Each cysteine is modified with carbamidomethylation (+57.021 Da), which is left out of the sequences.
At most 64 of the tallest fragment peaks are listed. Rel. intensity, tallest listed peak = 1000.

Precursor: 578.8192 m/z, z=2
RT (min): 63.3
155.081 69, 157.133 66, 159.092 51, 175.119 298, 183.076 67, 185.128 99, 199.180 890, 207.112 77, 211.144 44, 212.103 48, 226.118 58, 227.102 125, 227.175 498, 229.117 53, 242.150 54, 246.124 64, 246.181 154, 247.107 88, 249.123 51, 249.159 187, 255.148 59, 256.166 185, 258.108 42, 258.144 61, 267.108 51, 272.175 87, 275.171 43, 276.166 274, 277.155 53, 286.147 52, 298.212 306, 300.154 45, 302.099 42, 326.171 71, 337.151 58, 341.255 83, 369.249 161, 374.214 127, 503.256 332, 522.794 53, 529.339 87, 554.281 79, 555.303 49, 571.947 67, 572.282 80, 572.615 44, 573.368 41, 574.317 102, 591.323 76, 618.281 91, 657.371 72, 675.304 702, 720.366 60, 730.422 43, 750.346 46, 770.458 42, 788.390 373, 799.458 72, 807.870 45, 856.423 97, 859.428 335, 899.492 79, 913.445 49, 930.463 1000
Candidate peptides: {"LIAALGDEAQR": "very high"}
Modifications: none | Formula: C49H85N15O17 | Calculated mass: 1155.6248 Da | Mass error: -0.8 ppm | Share of listed intensity explained: 64% | Cleavages seen: 8 of 10 | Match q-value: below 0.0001 | Protein: Acyl-CoA dehydrogenase family protein (SPO0775, Q5LVC7) | Species: Ruegeria pomeroyi | Observed mass: 1155.624 Da | Order not fixed by the main ion series: A9-Q10
Annotation:
155.081 69 ?, 157.133 66 int(IA-CO), 159.092 51 ?, 175.119 298 y1, 183.076 67 ?, 185.128 99 int(IA), 199.180 890 a2, 207.112 77 ?, 211.144 44 ?, 212.103 48 ?, 226.118 58 ?, 227.102 125 ?, 227.175 498 b2, 229.117 53 ?, 242.150 54 int(ALG), 246.124 64 ?, 246.181 154 ?, 247.107 88 ?, 249.123 51 ?, 249.159 187 ?, 255.148 59 ?, 256.166 185 int(IAA), 258.108 42 ?, 258.144 61 ?, 267.108 51 ?, 272.175 87 ?, 275.171 43 ?, 276.166 274 ?, 277.155 53 ?, 286.147 52 y2-NH3, 298.212 306 b3, 300.154 45 ?, 302.099 42 int(GDE), 326.171 71 ?, 337.151 58 ?, 341.255 83 a4, 369.249 161 b4, 374.214 127 y3, 503.256 332 y4, 522.794 53 ?, 529.339 87 ?, 554.281 79 ?, 555.303 49 ?, 571.947 67 ?, 572.282 80 ?, 572.615 44 ?, 573.368 41 ?, 574.317 102 ?, 591.323 76 ?, 618.281 91 y5, 657.371 72 ?, 675.304 702 y6, 720.366 60 ?, 730.422 43 ?, 750.346 46 ?, 770.458 42 ?, 788.390 373 y7, 799.458 72 ?, 807.870 45 ?, 856.423 97 ?, 859.428 335 y8, 899.492 79 ?, 913.445 49 y9-NH3, 930.463 1000 y9

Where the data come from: The study covers Alteromonas macleodii and Ruegeria pomeroyi DSS-3. The sample: strain: DSS-3; material: cells; medium: glucose + acetate. Digestion: trypsin. Instrument: Orbitrap Fusion.